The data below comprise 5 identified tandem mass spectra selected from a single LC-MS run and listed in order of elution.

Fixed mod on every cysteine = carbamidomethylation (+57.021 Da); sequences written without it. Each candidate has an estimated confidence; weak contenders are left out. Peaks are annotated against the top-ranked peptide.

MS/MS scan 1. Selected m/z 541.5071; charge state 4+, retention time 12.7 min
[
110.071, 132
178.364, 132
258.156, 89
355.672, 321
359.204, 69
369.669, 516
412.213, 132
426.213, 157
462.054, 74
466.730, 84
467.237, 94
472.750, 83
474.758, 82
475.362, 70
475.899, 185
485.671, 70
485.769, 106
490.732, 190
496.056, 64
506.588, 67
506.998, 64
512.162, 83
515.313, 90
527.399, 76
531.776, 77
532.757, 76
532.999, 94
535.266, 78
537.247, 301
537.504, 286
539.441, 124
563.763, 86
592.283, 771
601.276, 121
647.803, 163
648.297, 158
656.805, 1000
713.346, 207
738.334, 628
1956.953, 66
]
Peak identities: y12²⁺ = 656.805; y11²⁺ = 592.283; b5 = 738.334; b5²⁺ = 369.669; p-NH3⁴⁺ = 537.247; y13²⁺ = 713.346; b7²⁺ = 490.732; y13³⁺ = 475.899; y12-H2O²⁺ = 647.803; y12-NH3²⁺ = 648.297; b6²⁺ = 426.213; immonium H = 110.071; b4 = 601.276; y4 = 515.313; y4²⁺ = 258.156; y10²⁺ = 563.763; y8²⁺ = 466.730; y9²⁺ = 535.266; y3 = 359.204
Shortlist:
  WREEHIEGGHSNTDRPSR (firm)
Mods: none | Precursor error: -0.4 ppm | Neutral mass: 2161.999 Da | Termini: one end was not made by the enzyme | Order taken from the database: W1-E4, S11-D14, P16-R18

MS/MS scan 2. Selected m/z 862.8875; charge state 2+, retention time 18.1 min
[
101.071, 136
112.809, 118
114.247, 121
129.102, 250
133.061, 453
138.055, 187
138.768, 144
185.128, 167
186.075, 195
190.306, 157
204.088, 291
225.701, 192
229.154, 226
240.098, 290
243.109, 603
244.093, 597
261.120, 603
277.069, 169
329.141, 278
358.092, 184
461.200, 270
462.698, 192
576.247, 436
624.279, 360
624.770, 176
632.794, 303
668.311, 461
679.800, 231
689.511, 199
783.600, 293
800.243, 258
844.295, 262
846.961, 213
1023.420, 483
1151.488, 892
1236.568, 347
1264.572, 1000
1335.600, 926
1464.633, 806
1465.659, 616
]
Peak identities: b10 = 1264.572; b11 = 1335.600; b9 = 1151.488; b12 = 1464.633; y2-H2O = 243.109; y2 = 261.120; y2-NH3 = 244.093; b8 = 1023.420; b11²⁺ = 668.311; y1 = 133.061; b9²⁺ = 576.247; b10-NH3²⁺ = 624.279; b10²⁺ = 632.794; y4 = 461.200; int. LA = 185.128; immonium Q = 101.071
Shortlist:
  NNMRSQYEQLAEQN (good)
Mods: none | Precursor error: +1.2 ppm | Neutral mass: 1723.760 Da | Termini: one end was not made by the enzyme | Order taken from the database: N1-E8

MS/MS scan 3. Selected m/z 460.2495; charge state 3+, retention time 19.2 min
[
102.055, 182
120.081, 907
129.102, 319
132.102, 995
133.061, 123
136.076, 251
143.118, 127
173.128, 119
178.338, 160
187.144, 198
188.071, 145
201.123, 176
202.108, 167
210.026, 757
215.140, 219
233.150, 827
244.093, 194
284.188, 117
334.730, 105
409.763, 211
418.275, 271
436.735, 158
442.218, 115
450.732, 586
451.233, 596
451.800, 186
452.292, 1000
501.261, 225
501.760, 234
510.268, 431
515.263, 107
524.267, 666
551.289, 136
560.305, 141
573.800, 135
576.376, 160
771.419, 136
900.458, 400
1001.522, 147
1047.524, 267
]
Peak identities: y1 = 132.102; immonium F = 120.081; y2 = 233.150; b9²⁺ = 524.267; b8²⁺+i = 451.233; b8²⁺ = 450.732; b8 = 900.458; b9 = 1047.524; y2-H2O = 215.140; int. EN = 244.093; immonium E = 102.055; int. VT = 201.123; b7 = 771.419; b10²⁺ = 573.800; int. VT-CO = 173.128; b8-NH3²⁺ = 442.218; b9-H2O²⁺ = 515.263
Shortlist:
  KRTAAENEFVTL (good)
Mods: none | Precursor error: +1.0 ppm | Neutral mass: 1377.727 Da | Termini: one end was not made by the enzyme | Order taken from the database: K1-N7

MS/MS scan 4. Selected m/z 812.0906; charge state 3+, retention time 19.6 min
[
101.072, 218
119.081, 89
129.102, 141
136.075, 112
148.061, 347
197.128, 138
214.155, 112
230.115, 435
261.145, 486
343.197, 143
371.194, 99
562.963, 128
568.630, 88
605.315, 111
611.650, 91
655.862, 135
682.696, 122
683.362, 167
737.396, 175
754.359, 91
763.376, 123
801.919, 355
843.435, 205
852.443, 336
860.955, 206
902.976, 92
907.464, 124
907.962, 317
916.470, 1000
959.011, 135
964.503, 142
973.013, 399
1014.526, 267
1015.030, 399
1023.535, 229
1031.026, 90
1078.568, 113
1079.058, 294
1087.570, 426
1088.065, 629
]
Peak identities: b15²⁺ = 916.470; b18²⁺+i = 1088.065; y2 = 261.145; int. TQ = 230.115; b18²⁺ = 1087.570; b17-NH3²⁺ = 1015.030; b16²⁺ = 973.013; b13²⁺ = 801.919; y1 = 148.061; b14²⁺ = 852.443; b15-NH3²⁺ = 907.962; b18-NH3²⁺ = 1079.058; b17-H2O²⁺ = 1014.526; b17²⁺ = 1023.535; immonium Q = 101.072; b14-H2O²⁺ = 843.435; b12²⁺ = 737.396; int. TQI = 343.197; b16-NH3²⁺ = 964.503; b11²⁺ = 655.862; b15-H2O²⁺ = 907.464; b18-H2O²⁺ = 1078.568; immonium Y = 136.075; y3-H2O = 371.194
Shortlist:
  IAKNRKDIENQYETQITQIE (good)
Mods: none | Precursor error: +0.0 ppm | Neutral mass: 2433.250 Da | Termini: one end was not made by the enzyme | Order taken from the database: I1-Q11

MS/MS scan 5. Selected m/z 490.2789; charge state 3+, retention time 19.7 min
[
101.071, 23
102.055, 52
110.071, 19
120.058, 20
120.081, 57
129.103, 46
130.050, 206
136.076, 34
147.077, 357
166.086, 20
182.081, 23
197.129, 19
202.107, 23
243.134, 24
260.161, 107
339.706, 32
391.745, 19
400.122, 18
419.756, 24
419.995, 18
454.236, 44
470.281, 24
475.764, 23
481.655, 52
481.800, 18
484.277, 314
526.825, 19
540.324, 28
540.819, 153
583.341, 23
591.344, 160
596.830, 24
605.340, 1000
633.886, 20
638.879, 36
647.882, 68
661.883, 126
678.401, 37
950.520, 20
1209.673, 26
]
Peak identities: b10²⁺ = 605.340; y1 = 147.077; b8²⁺ = 484.277; y1-NH3 = 130.050; b9²⁺ = 540.819; b11²⁺ = 661.883; y2 = 260.161; immonium E = 102.055; b10 = 1209.673; y2-NH3 = 243.134; b7²⁺ = 419.756; b10-NH3²⁺ = 596.830; b8-NH3²⁺ = 475.764; immonium Q = 101.071; b8-NH3 = 950.520
Shortlist:
  RRNVQALEIELQ (good)
Mods: none | Precursor error: -0.6 ppm | Neutral mass: 1467.815 Da | Termini: one end was not made by the enzyme | Order taken from the database: R1-L7

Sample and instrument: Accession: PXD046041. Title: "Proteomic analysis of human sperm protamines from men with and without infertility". The sample derives from Homo sapiens. Hypotonic sperm lysis, reduction/alkylation, HCl acid extraction and TCA precipitation of protamines; SDS-PAGE protamine 1/2 bands digested with trypsin, chymotrypsin or elastase; nanoLC C18 30 min gradient, Orbitrap Fusion Lumos data-dependent MS/MS. Sample conditions: material: sperm; extract: acid-extracted protamines, gel bands of protamine 1 and 2. enzyme=chymotrypsin. MS/MS acquired on Orbitrap Fusion Lumos.